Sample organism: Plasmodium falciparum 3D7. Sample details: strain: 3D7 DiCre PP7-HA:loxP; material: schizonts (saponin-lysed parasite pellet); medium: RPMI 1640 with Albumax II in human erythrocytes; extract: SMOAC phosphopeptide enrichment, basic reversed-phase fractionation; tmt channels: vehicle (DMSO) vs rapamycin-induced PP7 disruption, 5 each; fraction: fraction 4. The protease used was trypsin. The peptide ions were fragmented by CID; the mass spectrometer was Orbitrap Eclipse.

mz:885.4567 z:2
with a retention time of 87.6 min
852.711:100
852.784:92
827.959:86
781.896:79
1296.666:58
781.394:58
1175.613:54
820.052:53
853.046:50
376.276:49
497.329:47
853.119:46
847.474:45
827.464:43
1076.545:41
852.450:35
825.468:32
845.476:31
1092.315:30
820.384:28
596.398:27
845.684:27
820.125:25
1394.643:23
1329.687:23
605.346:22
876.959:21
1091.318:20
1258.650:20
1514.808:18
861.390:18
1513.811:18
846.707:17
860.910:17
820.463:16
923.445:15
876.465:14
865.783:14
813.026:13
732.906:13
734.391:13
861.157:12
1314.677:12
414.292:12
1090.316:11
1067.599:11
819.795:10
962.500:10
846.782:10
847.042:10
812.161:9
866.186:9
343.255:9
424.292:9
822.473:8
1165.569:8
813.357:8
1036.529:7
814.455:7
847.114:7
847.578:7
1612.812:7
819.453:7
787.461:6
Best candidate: [TMT6plex]-LAT[Phospho]VNDIENDK[TMT6plex] - 99%
Mods: a TMT 6/10/11-plex tag on the N-terminus, phosphorylation on T3 and a TMT 6/10/11-plex tag on K11; Elemental formula: C67[13C]8H127N16[15N]2O28P; Monoisotopic mass: 1768.9014 Da; Mass error: -1.4 ppm; Matched intensity: 32%; Bonds covered: 9 of 10; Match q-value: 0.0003; Protein match: Formin 1 (PF3D7_0530900, Q8I3F9); Protein positions: 9-19; Precursor neutral mass: 1768.899 Da; Order not fixed by the main ion series: N9-D10
Marked peaks: 343.255 b(1) | 376.276 y(1) | 414.292 b(2) | 497.329 b(3)-98 | 596.398 b(4)-98 | 605.346 y(3) | 734.391 y(4) | 825.468 b(6)-98 | 847.474 y(5) | 923.445 b(6) | 962.500 y(6) | 1036.529 b(7) | 1067.599 b(8)-98 | 1076.545 y(7) | 1165.569 b(8) | 1175.613 y(8) | 1258.650 y(9)-98 | 1296.666 b(10)-98 | 1329.687 y(10)-98 | 1394.643 b(10)